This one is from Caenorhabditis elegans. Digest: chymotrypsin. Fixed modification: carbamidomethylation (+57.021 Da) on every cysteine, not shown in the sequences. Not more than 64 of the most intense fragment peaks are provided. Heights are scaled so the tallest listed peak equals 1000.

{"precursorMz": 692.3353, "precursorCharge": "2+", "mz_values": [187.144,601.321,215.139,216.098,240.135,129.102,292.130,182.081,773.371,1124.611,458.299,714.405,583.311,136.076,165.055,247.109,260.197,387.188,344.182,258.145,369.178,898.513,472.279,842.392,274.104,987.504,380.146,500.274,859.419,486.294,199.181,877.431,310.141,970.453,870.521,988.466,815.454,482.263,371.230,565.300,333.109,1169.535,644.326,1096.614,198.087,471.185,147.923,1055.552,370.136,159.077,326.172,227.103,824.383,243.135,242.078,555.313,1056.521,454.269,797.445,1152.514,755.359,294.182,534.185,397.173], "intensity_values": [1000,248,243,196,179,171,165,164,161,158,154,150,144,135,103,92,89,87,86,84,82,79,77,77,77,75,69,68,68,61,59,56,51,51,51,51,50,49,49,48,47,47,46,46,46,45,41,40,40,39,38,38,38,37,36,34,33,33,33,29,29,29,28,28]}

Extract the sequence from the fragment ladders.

The precursor ion (m/z 692.3353, charge 2+) has a neutral mass of 1382.656 Da.

y series, read from the C-terminus, beginning at water plus a proton (19.018):
y1 182.081: +163.063 = Y
y2 310.141: +128.060 = Q
y3 397.173: +87.032 = S
y? 1169.535: +772.362 = an unassigned stretch
MH+ exceeds the last y ion by 214.13, corresponding to a mass that would fit L/I + T

b fragments, read from the N-terminus, starting with one proton (1.007):
b2 215.139: +214.132 = a mass that would fit L/I + T
b3 344.182: +129.043 = E
b4 472.279: +128.097 = K
b5 601.321: +129.042 = E
b6 714.405: +113.084 = L/I
b7 815.454: +101.049 = T
b9 987.504: +172.050 = a mass that would fit D + G
From the last b ion up to MH+ less water: 378.15 = an unassigned stretch

Combined: [gap 214.132]EKELT[gap 172.050]SQY. These steps give only the mass of each gap. Read L as L or I.

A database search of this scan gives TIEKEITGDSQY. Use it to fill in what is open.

Gap 214.132 -> TI (214.132)
Gap 172.050 -> GD (172.048)
Its calculated mass is 1382.657 Da, and the precursor gives 1382.656.

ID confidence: 0.99
Peak identities: 187.144 [a2], 601.321 [b5], 215.139 [b2], 216.098 [int. SQ], 240.135 [int. EK-18], 292.130 [y2-18], 182.081 [y1], 714.405 [b6], 583.311 [b5-18], 136.076 [imm Y], 387.188 [int. EKE], 344.182 [b3], 258.145 [int. EK], 369.178 [int. EKE-18], 472.279 [b4], 274.104 [int. TGD], 987.504 [b9], 380.146 [y3-17], 500.274 [int. IEKE], 310.141 [y2], 815.454 [b7], 371.230 [int. IEK], 1169.535 [y10], 198.087 [int. SQ-18], 159.077 [int. TG], 326.172 [b3-18], 243.135 [int. IE], 1056.521 [b10-18], 454.269 [b4-18], 797.445 [b7-18], 1152.514 [y10-17], 397.173 [y3]